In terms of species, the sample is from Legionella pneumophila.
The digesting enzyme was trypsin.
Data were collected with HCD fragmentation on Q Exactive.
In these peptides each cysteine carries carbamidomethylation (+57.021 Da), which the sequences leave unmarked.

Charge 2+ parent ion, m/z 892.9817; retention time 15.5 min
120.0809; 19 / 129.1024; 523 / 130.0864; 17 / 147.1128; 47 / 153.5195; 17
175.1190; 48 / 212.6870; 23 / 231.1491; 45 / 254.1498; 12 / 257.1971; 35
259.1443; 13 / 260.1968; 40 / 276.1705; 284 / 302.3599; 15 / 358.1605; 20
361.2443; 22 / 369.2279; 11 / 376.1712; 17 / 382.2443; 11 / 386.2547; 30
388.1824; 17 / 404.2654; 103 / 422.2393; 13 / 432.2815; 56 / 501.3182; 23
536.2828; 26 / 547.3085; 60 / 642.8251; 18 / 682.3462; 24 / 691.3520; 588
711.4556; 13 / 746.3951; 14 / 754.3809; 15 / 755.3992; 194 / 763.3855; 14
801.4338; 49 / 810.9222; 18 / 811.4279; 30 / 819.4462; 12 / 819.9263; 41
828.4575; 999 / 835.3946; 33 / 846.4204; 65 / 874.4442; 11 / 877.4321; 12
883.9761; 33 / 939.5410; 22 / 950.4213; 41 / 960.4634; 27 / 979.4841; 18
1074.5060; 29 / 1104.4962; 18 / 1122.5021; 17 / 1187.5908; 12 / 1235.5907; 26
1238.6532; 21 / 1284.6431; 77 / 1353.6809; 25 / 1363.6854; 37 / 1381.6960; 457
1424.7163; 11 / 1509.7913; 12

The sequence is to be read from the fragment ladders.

The uncharged mass of the precursor at m/z 892.9817 (2+) is 1783.949 Da.

From the C-terminus, the y series, with water plus one proton (19.018) as its origin:
y1 147.1128: +128.0950 = K
y2 260.1968: +113.0840 = L/I
y3 361.2443: +101.0475 = T
y4 432.2815: +71.0372 = A
y5 547.3085: +115.0270 = D
y? 846.4204: +299.1119 = a stretch of undetermined residues
y? 960.4634: +114.0430 = N
y? 1074.5060: +114.0426 = N
y? 1187.5908: +113.0848 = L/I
y? 1284.6431: +97.0523 = P
y? 1381.6960: +97.0529 = P
y? 1509.7913: +128.0953 = K
From the final y ion to the whole peptide (MH+): 275.16 = a gap consistent with F + K

Stepping through the b ions from the N-terminus, beginning from a proton (1.007):
b2 276.1705: +275.1632 = a gap consistent with F + K
b3 404.2654: +128.0949 = K
b4 501.3182: +97.0528 = P
b6 711.4556: +210.1374 = a gap consistent with L/I + P
b8 939.5410: +228.0854 = a gap consistent with M + P, or N + N
b? 1238.6532: +299.1122 = a stretch of undetermined residues
b? 1353.6809: +115.0277 = D
b? 1424.7163: +71.0354 = A
Subtracting water and the last b ion from MH+: 342.23 = a stretch of undetermined residues

That gives <275.1632>KPPLNN<299.1122>DATLK; these steps do not settle the rest. L stands for leucine or isoleucine, which have the same mass.

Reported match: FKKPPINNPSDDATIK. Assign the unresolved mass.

The gap of 275.1632 is FK, calculated 275.163.
The gap of 299.1122 is PSD, calculated 299.112.
Total: 1783.947 Da calculated, 1783.949 Da from the precursor.

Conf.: 99%
Fragment annotation:
147.1128  y(1)
260.1968  y(2)
361.2443  y(3)
432.2815  y(4)
547.3085  y(5)
846.4204  y(8)
960.4634  y(9)
1074.5060  y(10)
1187.5908  y(11)
1284.6431  y(12)
642.8251  y(12)(2+)
1381.6960  y(13)
691.3520  y(13)(2+)
1509.7913  y(14)
755.3992  y(14)(2+)
819.4462  y(15)(2+)
276.1705  b(2)
404.2654  b(3)
501.3182  b(4)
711.4556  b(6)
939.5410  b(8)
1238.6532  b(11)
1353.6809  b(12)
1424.7163  b(13)
763.3855  b(14)(2+)
819.9263  b(15)(2+)
129.1024  y(1)-H2O
130.0864  y(1)-NH3
1363.6854  y(13)-H2O
682.3462  y(13)-H2O(2+)
746.3951  y(14)-H2O(2+)
259.1443  b(2)-NH3
386.2547  b(3)-H2O
754.3809  b(14)-H2O(2+)
810.9222  b(15)-H2O(2+)
883.9761  p-H2O(2+)
257.1971  internal-KK
422.2393  internal-PPIN
536.2828  internal-PPINN
120.0809  Imm-F
811.4279  b(15)-H2O(2+) isotope